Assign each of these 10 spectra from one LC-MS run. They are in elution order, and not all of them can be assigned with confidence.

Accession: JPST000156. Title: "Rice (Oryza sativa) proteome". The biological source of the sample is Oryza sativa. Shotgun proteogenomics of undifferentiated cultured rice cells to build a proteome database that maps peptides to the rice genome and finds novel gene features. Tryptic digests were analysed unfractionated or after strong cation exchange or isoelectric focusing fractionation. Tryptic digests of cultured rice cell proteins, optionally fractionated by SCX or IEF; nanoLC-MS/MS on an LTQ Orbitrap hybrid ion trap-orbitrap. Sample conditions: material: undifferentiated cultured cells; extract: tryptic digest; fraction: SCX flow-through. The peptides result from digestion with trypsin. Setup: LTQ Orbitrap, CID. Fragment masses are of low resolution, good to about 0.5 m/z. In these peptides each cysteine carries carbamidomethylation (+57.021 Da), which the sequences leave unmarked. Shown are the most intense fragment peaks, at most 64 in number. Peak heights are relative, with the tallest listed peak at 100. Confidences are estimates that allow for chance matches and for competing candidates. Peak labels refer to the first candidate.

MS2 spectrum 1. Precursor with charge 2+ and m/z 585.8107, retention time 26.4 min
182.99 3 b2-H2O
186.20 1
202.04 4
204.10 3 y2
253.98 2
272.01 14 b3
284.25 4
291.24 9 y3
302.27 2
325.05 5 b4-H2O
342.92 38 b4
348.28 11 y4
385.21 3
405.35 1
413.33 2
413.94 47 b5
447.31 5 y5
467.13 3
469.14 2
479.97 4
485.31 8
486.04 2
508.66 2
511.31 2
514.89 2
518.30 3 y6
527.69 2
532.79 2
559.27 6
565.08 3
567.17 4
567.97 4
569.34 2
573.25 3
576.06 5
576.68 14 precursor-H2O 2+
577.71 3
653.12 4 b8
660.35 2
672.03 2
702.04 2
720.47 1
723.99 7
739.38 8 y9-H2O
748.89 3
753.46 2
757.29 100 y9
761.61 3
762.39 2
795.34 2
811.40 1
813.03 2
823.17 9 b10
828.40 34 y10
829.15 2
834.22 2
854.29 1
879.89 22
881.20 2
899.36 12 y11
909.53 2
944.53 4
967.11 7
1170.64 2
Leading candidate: (+42.01)-SAAAAPAAAVGSGK [high]
Calculated mass: 1169.6041 Da

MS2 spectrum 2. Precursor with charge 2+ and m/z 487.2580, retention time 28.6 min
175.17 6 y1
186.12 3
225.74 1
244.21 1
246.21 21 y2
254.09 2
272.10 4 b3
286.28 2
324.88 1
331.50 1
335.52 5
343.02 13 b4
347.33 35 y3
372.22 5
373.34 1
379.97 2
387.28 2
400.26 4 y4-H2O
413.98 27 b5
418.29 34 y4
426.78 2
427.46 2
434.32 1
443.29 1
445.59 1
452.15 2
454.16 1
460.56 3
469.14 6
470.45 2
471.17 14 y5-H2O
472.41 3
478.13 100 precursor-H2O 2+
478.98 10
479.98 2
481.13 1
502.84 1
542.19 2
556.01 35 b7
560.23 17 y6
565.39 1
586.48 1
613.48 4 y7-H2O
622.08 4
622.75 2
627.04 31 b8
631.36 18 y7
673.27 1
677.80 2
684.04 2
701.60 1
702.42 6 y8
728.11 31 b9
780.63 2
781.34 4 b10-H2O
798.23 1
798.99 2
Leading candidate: (+42.01)-ASAAAAAATAR [high]
Calculated mass: 972.4989 Da

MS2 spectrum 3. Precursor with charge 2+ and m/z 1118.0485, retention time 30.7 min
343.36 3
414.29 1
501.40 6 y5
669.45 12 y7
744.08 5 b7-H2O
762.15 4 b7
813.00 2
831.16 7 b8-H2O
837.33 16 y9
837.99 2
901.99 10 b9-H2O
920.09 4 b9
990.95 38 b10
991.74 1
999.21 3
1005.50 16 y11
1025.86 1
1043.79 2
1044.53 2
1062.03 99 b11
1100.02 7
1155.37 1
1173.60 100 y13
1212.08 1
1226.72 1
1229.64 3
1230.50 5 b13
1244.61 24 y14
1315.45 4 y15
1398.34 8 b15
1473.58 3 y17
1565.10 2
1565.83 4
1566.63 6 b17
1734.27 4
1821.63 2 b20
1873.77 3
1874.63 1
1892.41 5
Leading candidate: (+42.01)-STEAETTSAAAPAPAPAPASAPAR [fairly high]
Calculated mass: 2234.0815 Da

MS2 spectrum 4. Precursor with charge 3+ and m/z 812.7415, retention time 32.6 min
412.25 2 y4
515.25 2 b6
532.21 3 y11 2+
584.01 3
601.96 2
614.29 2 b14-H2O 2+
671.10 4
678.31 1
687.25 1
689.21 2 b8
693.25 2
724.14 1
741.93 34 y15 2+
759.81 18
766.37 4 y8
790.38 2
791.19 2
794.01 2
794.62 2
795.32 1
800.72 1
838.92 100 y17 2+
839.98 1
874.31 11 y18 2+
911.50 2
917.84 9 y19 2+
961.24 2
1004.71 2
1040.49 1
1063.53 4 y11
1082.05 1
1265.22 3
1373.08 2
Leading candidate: (+42.01)-ATAAASSSAPPPPPQPAEPAADPPAK [fairly high]
Calculated mass: 2435.1969 Da

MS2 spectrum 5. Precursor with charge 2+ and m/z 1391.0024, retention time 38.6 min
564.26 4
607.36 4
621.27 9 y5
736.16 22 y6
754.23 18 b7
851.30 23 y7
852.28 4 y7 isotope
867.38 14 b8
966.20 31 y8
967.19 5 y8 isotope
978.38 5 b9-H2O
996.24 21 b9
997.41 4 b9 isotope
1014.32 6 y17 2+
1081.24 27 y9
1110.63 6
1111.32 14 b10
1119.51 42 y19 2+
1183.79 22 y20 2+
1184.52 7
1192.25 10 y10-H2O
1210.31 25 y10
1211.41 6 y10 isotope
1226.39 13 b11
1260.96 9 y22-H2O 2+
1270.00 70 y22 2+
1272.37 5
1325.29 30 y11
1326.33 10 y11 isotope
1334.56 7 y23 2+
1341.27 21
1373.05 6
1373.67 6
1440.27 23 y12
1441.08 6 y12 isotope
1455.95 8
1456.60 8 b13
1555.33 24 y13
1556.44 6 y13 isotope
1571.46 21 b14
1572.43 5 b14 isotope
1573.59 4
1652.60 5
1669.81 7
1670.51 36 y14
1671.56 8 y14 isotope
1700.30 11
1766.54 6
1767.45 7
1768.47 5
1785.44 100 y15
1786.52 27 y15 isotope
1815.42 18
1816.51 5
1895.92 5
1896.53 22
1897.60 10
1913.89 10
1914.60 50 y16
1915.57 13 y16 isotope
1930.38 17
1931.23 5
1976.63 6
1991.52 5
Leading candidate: IEGDEPILEDDDDDEDDDDDEDDK [high]
Calculated mass: 2779.9952 Da

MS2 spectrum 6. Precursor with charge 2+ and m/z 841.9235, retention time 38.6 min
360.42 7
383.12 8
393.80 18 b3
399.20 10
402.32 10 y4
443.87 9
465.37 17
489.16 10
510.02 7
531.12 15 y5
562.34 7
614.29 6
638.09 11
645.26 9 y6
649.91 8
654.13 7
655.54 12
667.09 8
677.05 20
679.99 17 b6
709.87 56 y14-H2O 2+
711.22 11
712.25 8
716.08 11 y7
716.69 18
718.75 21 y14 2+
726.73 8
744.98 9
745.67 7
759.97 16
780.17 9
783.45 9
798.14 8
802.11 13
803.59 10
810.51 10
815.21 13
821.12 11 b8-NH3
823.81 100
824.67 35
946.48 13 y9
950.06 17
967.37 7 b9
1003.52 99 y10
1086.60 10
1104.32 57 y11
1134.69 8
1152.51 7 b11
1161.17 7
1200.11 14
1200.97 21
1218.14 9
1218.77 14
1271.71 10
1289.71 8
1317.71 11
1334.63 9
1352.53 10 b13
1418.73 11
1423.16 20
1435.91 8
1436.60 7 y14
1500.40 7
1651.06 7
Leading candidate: VFFANTGTEANEAAIK [high]
Calculated mass: 1681.8312 Da

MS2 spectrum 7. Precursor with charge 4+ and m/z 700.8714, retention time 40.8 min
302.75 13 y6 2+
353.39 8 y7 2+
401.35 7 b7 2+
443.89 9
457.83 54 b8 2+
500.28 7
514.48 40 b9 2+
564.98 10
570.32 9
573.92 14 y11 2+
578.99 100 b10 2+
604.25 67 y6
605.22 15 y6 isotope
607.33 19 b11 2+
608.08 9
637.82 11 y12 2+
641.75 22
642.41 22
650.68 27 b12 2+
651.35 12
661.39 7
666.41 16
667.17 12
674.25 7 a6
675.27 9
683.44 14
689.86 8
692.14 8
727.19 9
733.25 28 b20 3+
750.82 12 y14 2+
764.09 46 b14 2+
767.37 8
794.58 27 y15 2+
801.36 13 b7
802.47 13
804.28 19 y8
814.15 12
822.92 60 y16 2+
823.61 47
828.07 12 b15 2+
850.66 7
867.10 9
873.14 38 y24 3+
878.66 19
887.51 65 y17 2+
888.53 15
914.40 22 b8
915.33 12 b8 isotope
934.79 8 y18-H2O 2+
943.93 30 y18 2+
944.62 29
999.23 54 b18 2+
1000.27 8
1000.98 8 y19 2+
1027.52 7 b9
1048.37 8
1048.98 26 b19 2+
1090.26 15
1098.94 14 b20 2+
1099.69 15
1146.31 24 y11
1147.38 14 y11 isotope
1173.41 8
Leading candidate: ALNEHHVLLEGSLLKPNMVTPGSESK [high]
Calculated mass: 2799.4589 Da

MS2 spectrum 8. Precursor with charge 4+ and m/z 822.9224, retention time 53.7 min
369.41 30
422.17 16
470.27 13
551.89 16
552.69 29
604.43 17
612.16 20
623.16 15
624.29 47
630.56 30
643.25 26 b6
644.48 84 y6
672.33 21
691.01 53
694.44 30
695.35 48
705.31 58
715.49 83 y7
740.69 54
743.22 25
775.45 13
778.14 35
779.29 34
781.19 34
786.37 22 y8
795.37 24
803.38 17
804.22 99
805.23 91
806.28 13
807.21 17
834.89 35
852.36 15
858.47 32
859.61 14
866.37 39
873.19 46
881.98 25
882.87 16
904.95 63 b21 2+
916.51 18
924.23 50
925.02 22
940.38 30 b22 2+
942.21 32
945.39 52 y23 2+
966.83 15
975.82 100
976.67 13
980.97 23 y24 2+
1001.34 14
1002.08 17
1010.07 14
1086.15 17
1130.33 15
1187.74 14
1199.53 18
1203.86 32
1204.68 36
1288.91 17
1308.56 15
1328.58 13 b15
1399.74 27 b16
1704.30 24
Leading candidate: SVDDLILSVGSGGGAAPVAAAAAPAAGGGAAAAPAAEEK [fairly high]
Calculated mass: 3287.6634 Da

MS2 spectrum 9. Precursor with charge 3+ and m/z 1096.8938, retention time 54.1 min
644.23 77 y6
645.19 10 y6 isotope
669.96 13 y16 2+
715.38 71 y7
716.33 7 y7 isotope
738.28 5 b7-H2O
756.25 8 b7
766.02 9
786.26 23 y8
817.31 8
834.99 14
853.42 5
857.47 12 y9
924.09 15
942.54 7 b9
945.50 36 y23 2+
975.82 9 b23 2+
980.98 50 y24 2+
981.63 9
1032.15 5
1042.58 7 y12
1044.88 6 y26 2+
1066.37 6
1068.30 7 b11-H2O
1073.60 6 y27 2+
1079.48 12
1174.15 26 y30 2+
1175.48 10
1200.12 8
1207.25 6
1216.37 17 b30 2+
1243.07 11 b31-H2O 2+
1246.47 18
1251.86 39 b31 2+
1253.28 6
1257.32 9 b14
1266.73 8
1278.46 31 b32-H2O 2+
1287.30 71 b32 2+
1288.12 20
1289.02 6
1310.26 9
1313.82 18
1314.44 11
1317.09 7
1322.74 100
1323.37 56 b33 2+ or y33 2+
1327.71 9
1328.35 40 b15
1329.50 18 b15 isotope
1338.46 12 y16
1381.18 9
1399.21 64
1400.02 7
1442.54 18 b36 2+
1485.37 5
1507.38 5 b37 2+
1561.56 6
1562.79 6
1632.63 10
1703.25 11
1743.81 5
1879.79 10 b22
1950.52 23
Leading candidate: SVDDLILSVGSGGGAAPVAAAAAPAAGGGAAAAPAAEEK [fairly high]
Calculated mass: 3287.6634 Da

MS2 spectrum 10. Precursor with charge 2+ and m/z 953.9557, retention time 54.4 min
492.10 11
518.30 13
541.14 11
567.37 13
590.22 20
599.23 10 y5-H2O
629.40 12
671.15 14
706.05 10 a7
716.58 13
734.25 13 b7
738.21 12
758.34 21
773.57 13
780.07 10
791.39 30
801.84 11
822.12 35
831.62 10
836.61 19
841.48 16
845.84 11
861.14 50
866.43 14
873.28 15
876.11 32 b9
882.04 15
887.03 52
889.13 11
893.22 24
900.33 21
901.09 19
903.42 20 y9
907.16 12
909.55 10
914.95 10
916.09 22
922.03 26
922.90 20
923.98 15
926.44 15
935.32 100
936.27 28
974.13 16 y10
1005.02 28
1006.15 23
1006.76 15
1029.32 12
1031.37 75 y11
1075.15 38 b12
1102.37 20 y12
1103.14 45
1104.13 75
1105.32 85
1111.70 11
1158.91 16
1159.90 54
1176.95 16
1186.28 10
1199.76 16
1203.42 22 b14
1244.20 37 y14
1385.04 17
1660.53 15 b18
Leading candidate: FTAEDVAAAGAAGASLQEID [medium]